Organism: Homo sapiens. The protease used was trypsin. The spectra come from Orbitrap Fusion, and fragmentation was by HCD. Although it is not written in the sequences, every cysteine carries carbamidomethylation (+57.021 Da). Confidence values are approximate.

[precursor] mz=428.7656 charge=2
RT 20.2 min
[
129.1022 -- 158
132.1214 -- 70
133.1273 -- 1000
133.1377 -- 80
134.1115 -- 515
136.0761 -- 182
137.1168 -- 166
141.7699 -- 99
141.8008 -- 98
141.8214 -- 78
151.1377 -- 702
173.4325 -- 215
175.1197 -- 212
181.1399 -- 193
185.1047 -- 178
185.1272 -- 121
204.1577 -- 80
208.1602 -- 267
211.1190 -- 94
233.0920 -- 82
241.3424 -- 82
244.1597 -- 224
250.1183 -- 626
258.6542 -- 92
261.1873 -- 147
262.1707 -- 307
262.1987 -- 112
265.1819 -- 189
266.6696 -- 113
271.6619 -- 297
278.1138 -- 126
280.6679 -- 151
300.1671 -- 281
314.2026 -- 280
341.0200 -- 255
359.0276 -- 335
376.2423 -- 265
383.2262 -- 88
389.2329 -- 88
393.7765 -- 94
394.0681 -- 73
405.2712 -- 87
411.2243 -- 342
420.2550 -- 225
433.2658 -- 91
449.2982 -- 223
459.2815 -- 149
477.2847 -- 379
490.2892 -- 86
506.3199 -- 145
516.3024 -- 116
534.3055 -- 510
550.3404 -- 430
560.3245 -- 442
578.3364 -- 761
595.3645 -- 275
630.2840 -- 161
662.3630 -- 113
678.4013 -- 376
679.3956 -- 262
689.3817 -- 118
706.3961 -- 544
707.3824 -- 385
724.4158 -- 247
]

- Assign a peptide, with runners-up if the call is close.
  R(+6)VNTTQK(+4)
Estimated confidence: 99%

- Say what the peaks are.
  133.13: y1-18
134.11: y1-17
151.14: y1
261.19: y2-18
262.17: y2-17
262.20: b2
280.67: b5-18^2
376.24: b3
420.26: p-17^2
459.28: b4-18
477.28: b4
550.34: a5
560.32: b5-18
578.34: b5
678.40: a6
706.40: b6

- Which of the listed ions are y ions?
  y1.

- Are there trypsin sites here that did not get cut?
  No missed cleavages.